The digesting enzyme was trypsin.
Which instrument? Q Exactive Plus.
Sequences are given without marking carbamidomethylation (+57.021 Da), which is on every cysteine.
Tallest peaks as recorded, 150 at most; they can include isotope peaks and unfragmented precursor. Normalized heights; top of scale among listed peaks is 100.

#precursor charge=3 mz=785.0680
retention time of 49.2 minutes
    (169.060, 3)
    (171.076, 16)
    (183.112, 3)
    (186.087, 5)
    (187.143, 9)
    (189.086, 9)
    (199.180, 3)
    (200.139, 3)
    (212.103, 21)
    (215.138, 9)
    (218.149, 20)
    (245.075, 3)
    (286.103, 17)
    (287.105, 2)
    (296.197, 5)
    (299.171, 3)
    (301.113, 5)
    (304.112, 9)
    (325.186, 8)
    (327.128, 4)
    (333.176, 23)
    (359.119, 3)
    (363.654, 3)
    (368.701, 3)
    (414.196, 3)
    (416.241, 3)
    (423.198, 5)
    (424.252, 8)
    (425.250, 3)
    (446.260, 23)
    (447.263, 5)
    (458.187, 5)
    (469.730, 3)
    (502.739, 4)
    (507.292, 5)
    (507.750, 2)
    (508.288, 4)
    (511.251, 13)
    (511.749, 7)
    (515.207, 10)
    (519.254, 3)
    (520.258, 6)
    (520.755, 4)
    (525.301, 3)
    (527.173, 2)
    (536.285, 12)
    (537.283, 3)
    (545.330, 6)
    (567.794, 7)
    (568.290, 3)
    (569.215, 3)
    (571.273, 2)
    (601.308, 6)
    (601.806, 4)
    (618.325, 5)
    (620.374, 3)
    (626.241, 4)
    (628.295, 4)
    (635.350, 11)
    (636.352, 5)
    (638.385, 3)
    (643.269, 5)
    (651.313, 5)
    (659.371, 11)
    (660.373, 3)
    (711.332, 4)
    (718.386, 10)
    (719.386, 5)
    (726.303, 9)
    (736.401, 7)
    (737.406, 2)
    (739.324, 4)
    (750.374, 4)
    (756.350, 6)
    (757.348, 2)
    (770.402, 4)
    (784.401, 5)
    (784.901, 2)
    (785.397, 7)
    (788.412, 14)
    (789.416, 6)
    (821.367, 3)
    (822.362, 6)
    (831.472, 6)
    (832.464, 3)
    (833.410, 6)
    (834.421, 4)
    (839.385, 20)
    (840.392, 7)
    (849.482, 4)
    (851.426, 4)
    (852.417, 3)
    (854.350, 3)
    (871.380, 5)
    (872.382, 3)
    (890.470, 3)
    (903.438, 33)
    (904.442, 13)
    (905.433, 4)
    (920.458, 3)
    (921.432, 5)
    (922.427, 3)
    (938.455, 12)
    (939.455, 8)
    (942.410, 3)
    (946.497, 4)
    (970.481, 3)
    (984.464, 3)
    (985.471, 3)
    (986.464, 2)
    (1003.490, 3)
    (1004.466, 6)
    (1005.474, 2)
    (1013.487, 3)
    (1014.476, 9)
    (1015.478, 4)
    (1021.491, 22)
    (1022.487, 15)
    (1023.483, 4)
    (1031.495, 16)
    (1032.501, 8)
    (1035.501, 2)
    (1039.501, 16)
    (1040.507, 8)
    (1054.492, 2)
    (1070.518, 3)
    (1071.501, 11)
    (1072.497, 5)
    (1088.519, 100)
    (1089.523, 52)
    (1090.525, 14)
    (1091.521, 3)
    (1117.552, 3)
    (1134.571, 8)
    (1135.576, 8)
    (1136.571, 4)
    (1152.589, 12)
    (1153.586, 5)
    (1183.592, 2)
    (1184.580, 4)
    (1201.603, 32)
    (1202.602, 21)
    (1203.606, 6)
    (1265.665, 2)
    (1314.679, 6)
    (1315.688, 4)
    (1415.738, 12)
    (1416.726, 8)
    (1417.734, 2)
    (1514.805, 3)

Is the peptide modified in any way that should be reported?
The answer is no.

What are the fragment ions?
171.076 [b2-H2O]; 186.087 [internal GQ]; 187.143 [internal TI-CO]; 189.086 [b2]; 200.139 [y2-H2O]; 212.103 [internal PN]; 215.138 [internal TI]; 218.149 [y2]; 245.075 [internal DE]; 286.103 [b3-H2O]; 287.105 [b3-H2O M+1]; 299.171 [internal IGQ]; 301.113 [internal GQD]; 304.112 [b3]; 325.186 [internal PNL]; 327.128 [internal DPN]; 333.176 [y3]; 359.119 [internal DEN]; 414.196 [internal IGQD]; 423.198 [internal PNPN]; 424.252 [internal PNLV]; 446.260 [y4]; 447.263 [y4 M+1]; 458.187 [internal DENV]; 515.207 [b5]; 525.301 [internal PNLVT]; 536.285 [internal PNPNL]; 537.283 [internal PNPNL M+1]; 545.330 [y5]; 601.308 [y11²⁺]; 601.806 [y11²⁺ M+1]; 635.350 [internal PNPNLV]; 636.352 [internal PNPNLV M+1]; 638.385 [internal PNLVTI]; 659.371 [y6]; 660.373 [y6 M+1]; 726.303 [b7]; 770.402 [y7-H2O]; 788.412 [y7]; 789.416 [y7 M+1]; 822.362 [b8-NH3]; 839.385 [b8]; 840.392 [b8 M+1]; 903.438 [y8]; 904.442 [y8 M+1]; 921.432 [b9-NH3]; 938.455 [b9]; 939.455 [b9 M+1]; 1013.487 [y9-H2O]; 1014.476 [y9-NH3]; 1015.478 [y9-NH3 M+1]; 1021.491 [b10-H2O]; 1022.487 [b10-H2O M+1]; 1023.483 [b10-H2O M+2]; 1031.495 [y9]; 1032.501 [y9 M+1]; 1039.501 [b10]; 1040.507 [b10 M+1]; 1070.518 [y10-H2O]; 1071.501 [y10-NH3]; 1072.497 [y10-NH3 M+1]; 1088.519 [y10]; 1089.523 [y10 M+1]; 1090.525 [y10 M+2]; 1091.521 [y10 M+3]; 1134.571 [b11-H2O]; 1135.576 [b11-H2O M+1]; 1136.571 [b11-H2O M+2]; 1152.589 [b11]; 1153.586 [b11 M+1]; 1183.592 [y11-H2O]; 1184.580 [y11-NH3]; 1201.603 [y11]; 1202.602 [y11 M+1]; 1203.606 [y11 M+2]; 1265.665 [b12]; 1314.679 [y12]; 1315.688 [y12 M+1]; 1415.738 [y13]; 1514.805 [y14]

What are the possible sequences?
STDPNPNLVTIIGQDENVLDAK
Confidence: confident, 99%

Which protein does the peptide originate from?
K Homology domain-containing protein (NEZAVI_LOCUS5212, A0A9P0H3T1), residues 1133 to 1154.

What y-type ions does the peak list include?
y2, y3, y4, y5, y6, y7, y8, y9, y10, y11, y12, y13 and y14.

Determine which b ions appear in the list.
b2, b3, b5, b7, b8, b9, b10, b11 and b12.

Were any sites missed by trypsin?
Zero missed sites.